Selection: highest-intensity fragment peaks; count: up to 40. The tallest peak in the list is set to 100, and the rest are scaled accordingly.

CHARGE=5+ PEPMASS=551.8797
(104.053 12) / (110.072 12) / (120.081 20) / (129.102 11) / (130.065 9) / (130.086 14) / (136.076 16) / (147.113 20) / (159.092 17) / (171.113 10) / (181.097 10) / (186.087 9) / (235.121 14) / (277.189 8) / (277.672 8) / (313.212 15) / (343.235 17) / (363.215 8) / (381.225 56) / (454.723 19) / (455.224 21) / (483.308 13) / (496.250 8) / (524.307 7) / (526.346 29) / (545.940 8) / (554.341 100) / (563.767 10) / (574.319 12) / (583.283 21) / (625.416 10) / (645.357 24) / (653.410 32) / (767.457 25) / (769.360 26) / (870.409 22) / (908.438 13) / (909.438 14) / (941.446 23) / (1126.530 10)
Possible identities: {"IRVNAVNPTVVM(+15.99)TSMGQATWSDPHK": 0.65, "IRVNAVNPTVVMTSM(+15.99)GQATWSDPHK": 0.35}
Positional isomers that this scan does not fully resolve.
From protein: L-xylulose reductase (DCXR, Q7Z4W1)
Protein positions: 172-196
Species: Homo sapiens
Neutral mass: 2754.362 Da
Fragment matches, taking the likeliest candidate:
y1: 147.113
y3: 381.225
y4: 496.250
y5: 583.283
y6: 769.360
y7: 870.409
y8: 941.446
y10: 1126.530
y10++: 563.767
b4: 483.308
b5: 554.341
b5++: 277.672
b6: 653.410
b7: 767.457
y1-H2O: 129.102
y1-NH3: 130.086
y3-H2O: 363.215
b10-NH3++: 524.307
a5: 526.346
a6: 625.416
int. AV: 171.113
int. NA: 186.087
int. PH: 235.121
immonium M: 104.053
immonium H: 110.072
immonium W: 159.092

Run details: This one is from Homo sapiens. Recorded for this sample: method: Q Exactive, LC-MS/MS. The digestion used trypsin. Fragmented by HCD.